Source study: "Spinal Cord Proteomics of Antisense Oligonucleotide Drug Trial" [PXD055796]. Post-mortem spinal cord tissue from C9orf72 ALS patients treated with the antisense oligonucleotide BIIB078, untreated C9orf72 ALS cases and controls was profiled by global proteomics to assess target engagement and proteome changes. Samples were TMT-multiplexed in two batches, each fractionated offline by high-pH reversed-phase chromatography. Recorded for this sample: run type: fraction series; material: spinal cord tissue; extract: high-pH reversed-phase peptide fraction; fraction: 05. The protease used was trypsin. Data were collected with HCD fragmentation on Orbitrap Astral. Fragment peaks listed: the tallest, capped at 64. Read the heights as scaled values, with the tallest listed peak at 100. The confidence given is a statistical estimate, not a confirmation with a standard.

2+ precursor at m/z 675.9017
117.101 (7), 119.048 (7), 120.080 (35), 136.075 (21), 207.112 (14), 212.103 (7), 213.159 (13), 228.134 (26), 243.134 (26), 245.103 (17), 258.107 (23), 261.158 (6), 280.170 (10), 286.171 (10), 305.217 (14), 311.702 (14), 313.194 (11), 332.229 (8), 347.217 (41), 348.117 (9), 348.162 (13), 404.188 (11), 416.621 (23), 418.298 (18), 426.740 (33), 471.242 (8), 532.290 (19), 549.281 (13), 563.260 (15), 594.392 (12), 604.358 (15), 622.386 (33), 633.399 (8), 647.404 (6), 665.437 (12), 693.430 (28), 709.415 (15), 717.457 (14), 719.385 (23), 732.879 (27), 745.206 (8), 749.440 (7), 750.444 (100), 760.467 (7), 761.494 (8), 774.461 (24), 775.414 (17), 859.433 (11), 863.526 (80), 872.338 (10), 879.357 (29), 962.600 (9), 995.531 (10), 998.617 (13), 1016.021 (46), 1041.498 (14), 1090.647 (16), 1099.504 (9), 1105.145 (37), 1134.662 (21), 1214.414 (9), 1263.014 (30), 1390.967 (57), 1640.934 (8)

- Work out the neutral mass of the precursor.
  Using (m/z − 1.00728) × 2, the mass is 1349.789 Da.

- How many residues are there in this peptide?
  A total of 10 residues.

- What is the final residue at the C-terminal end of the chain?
  L/I, leucine or isoleucine.

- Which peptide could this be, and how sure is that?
  (+304.21)-LGFAGLVQEI [0.99]

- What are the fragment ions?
  750.44 = b5+ | 863.53 = b6+ | 120.08 = Imm-F | 622.39 = b3+ | 693.43 = b4+ | 243.13 = y2-H2O+ | 418.30 = b1+ | 1090.65 = b8+ | 594.39 = a3+ | 962.60 = b7+ | 471.24 = y4-NH3+

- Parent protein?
  T-complex protein 1 subunit epsilon (CCT5, P48643), residues 353 to 362.

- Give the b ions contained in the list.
  b1, b3, b4, b5, b6, b7 and b8.

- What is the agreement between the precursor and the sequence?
  m/z calculated: 675.9012. Resulting error: +0.7 ppm.

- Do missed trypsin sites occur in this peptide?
  Missed sites: 0.